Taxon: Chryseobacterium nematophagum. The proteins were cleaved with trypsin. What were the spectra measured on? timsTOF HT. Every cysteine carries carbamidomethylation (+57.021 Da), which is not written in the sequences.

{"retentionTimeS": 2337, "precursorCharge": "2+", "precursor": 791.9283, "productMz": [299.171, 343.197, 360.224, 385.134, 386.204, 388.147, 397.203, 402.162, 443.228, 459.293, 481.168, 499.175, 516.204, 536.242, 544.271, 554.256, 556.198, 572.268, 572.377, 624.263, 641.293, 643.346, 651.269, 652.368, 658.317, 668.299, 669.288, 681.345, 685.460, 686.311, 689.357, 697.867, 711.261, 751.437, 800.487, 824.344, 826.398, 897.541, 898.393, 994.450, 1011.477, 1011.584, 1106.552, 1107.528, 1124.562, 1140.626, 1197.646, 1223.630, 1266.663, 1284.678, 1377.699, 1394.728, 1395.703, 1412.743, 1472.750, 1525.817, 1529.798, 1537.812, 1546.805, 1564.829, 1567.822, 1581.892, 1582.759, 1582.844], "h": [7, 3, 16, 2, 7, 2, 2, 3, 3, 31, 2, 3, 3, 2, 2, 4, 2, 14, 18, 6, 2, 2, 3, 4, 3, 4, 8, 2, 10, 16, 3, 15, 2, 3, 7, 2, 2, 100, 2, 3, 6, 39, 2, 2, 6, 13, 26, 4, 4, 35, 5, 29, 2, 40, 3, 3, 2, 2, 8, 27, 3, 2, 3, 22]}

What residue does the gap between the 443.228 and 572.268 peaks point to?
The spacing comes out at 129.040. That corresponds to glutamate (E), residue mass 129.043.

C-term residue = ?
It is lysine (K).

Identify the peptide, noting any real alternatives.
GLQSGENPDLIVNVK
Conf.: 99%
Alternative assignments: none

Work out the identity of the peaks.
897.54 y8 | 1412.74 y13 | 1011.58 y9 | 1284.68 y12 | 459.29 y4 | 1394.73 y13-18 | 1197.65 y11 | 1582.84 prec | 572.38 y5 | 686.31 b7 | 360.22 y3 | 697.87 y13-18^2 | 572.27 b6 | 1140.63 y10 | 685.46 y6 | 669.29 b7-17 | 386.20 b4 | 800.49 y7 | 299.17 b3 | 1124.56 b11 | 1011.48 b10 | 668.30 b7-18 | 1223.63 b12 | 554.26 b6-18 | 652.37 int PDLIVN | 1266.66 y12-18 | 402.16 int QSGE | 443.23 b5 | 1525.82 y14 | 343.20 y3-17 | 994.45 b10-17 | 658.32 a7 | 898.39 b9 | 1107.53 b11-17 | 1395.70 y13-17 | 388.15 int SGEN | 544.27 a6 | 1106.55 b11-18